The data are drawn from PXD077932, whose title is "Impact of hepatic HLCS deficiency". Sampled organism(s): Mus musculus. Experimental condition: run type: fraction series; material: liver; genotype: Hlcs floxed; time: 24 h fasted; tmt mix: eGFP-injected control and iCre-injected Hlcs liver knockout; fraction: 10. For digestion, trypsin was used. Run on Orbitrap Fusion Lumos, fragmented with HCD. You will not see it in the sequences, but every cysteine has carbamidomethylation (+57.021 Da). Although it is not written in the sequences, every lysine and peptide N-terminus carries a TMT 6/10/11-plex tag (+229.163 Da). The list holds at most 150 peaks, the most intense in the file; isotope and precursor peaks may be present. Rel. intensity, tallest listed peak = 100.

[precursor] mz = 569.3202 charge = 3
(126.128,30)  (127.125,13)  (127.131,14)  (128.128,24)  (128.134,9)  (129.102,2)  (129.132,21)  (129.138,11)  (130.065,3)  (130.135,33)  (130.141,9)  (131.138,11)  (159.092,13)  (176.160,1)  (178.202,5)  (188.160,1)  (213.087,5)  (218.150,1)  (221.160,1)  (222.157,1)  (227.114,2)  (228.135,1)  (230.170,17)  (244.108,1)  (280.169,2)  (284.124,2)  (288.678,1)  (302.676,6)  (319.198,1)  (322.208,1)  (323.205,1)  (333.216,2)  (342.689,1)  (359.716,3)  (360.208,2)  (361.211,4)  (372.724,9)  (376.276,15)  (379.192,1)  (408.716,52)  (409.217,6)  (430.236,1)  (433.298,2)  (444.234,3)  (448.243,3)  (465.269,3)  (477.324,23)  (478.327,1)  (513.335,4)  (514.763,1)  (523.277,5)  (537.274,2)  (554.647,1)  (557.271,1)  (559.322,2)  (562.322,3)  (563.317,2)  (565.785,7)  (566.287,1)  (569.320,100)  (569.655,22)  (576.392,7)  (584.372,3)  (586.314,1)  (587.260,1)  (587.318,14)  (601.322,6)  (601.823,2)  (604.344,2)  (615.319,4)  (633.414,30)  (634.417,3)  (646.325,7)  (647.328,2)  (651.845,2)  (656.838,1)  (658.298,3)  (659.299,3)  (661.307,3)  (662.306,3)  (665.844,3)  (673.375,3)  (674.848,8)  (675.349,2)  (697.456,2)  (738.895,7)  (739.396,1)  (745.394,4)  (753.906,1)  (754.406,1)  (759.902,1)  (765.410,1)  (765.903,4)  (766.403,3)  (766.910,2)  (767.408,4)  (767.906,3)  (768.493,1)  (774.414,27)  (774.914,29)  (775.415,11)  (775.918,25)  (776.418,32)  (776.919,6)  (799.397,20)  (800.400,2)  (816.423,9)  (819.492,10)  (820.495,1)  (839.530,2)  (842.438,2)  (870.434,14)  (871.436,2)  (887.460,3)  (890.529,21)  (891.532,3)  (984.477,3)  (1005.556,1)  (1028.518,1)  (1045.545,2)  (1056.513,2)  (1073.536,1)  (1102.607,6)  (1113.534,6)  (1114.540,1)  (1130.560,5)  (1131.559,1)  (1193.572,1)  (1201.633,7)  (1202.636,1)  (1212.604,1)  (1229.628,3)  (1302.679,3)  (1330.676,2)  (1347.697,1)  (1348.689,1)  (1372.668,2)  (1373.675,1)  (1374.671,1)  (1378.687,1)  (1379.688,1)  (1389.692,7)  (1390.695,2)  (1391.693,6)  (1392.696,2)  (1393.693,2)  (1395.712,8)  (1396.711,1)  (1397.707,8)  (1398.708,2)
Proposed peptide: MSRPDAWGVTK
Probability correct: 99%
Mods: only the fixed ones; Formula: C70[13C]8H126N18[15N]2O20S; Mass error: +0.0 ppm; Intensity explained: 67%; Cleavages seen: 10 of 10; Cleavage: one end was not made by the enzyme
Assignments: y1+ +K = 376.276; y2+ +T = 477.324; y3+ +V = 576.392; y4+ +G = 633.414; y5+ +W = 819.492; y6+ +A = 890.529; y7+ +D = 1005.556; y8+ +P = 1102.607; y10++ +SR = 673.375; b1+ +M = 361.211; b2+ +S = 448.243; b3+ +R = 604.344; b3++ = 302.676; b5+ +PD = 816.423; b5++ = 408.716; b6+ +A = 887.460; b6++ = 444.234; b7+ +W = 1073.536; b7++ = 537.274; b8+ +G = 1130.560; b8++ = 565.785; b9+ +V = 1229.628; b9++ = 615.319; b10+ +T = 1330.676; b10++ = 665.844; b2-H2O+ = 430.236; b3-NH3+ = 587.318; b4-NH3++ = 342.689; b5-NH3+ = 799.397; b6-NH3+ = 870.434; b7-NH3+ = 1056.513; b8-NH3+ = 1113.534; b8-NH3++ = 557.271; b9-NH3+ = 1212.604; b10-H2O++ = 656.838; a1+ = 333.216; a7+ = 1045.545; a9+ = 1201.633; a10+ = 1302.679; prec-H2O+++ = 563.317; prec+++ = 569.320; int(PD) = 213.087; int(WG) = 244.108; int(PDA) = 284.124; immonium W = 159.092; tag ion = 230.170; tag reporter = 126.128; tag reporter = 127.125; tag reporter = 127.131; tag reporter = 128.128; tag reporter = 128.134; tag reporter = 129.132; tag reporter = 129.138; tag reporter = 130.135; tag reporter = 130.141; tag reporter = 131.138; b5++ M+1 = 409.217; y2+ M+1 = 478.327; b8++ M+1 = 566.287; prec+++ M+1 = 569.655; y4+ M+1 = 634.417; b5-NH3+ M+1 = 800.400; y5+ M+1 = 820.495; b6-NH3+ M+1 = 871.436; y6+ M+1 = 891.532; b8-NH3+ M+1 = 1114.540; b8+ M+1 = 1131.559; a9+ M+1 = 1202.636